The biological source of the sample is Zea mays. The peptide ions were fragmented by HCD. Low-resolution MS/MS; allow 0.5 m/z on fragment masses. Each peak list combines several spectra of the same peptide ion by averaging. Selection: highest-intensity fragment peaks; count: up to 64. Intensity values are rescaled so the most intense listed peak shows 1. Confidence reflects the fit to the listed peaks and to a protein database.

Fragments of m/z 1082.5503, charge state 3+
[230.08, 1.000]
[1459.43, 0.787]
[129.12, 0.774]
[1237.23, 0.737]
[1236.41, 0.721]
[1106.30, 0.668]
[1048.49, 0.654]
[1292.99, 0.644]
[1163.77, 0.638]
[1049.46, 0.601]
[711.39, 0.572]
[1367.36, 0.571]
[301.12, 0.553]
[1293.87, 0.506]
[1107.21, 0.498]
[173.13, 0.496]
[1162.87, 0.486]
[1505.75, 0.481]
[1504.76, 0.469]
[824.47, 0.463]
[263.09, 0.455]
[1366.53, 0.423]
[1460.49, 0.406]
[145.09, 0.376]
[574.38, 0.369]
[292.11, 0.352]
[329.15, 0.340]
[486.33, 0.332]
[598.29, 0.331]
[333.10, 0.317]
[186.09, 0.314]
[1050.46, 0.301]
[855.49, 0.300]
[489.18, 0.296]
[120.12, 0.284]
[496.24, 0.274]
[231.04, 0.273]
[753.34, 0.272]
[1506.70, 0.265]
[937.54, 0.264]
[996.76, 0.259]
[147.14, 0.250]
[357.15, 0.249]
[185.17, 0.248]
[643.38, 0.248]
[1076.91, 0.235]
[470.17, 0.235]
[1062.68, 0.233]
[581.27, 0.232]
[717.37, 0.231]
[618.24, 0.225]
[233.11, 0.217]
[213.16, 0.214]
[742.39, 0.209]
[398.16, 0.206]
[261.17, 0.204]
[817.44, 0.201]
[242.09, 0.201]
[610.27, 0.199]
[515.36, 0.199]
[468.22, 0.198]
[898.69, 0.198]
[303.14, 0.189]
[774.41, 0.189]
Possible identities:
  TAGVGQ(+0.98)FLFISSAGIYKPTEEPPHVEGDAVK: 0.99
PTMs: deamidation on Q6 | Formula: C148H225N35O47 | Explained intensity: 46% | Order not fixed by the main ion series: T1-A2, G5-Q6, S12-I15, Y16-K17, P18-E21, P22-H24, G27-V30
Identified fragments: 147.14 = y1, 489.18 = y5, 618.24 = y6, 717.37 = y7, 1048.49 = y10, 1504.76 = y14, 753.34 = y14^2+, 898.69 = y16^2+, 1062.68 = y20^2+, 1106.30 = y21^2+, 1162.87 = y22^2+, 1236.41 = y23^2+, 824.47 = y23^3+, 1292.99 = y24^2+, 1366.53 = y25^2+, 1459.43 = y27^2+, 173.13 = b2, 230.08 = b3, 329.15 = b4, 515.36 = b6, 129.12 = y1-18, 145.09 = a2, 1076.91 = p-18^3+, 120.12 = imm(F), 1505.75 = y14 isotope